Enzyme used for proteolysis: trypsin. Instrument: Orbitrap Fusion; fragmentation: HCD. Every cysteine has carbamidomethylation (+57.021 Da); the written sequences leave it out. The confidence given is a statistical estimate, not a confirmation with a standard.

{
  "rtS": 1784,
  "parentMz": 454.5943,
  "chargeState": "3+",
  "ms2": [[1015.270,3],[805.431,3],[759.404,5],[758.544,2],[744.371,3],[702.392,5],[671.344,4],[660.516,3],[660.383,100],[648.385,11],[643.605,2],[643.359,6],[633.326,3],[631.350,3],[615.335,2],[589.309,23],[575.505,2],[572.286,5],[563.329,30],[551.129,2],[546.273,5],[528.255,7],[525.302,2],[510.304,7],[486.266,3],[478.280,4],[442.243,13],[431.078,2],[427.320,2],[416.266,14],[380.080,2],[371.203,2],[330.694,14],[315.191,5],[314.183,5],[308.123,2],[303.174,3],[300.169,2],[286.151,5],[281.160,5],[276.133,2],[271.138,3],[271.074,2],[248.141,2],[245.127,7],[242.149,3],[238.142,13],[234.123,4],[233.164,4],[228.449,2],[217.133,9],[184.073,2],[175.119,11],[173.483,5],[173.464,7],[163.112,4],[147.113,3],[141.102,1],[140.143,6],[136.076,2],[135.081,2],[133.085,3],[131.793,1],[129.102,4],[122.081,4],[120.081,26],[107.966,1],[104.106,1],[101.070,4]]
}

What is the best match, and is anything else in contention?
AK[GG]QFLPFLQR
Probability correct: 0.99

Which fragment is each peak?
Q immonium (101.07) | F immonium (120.08) | y1 (175.12) | int(PF-CO) (217.13) | int(LQ) (242.15) | int(PF) (245.13) | int(QF-CO) (248.14) | int(QF) (276.13) | y2-NH3 (286.15) | y2 (303.17) | b2 (314.18) | y5++ (330.69) | int(K[GG]Q) (371.20) | y3 (416.27) | b3 (442.24) | y4 (563.33) | b4-NH3 (572.29) | b4 (589.31) | y5-NH3 (643.36) | y5 (660.38) | b5 (702.39)

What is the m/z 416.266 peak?
Identity of m/z 416.266: y3 - the last 3 residues (LQR), charge 1+.

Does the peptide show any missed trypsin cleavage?
Missed sites: 0.

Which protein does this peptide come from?
Staphylococcal nuclease domain-containing protein 1 (Snd1, Q78PY7), residues 514 to 523.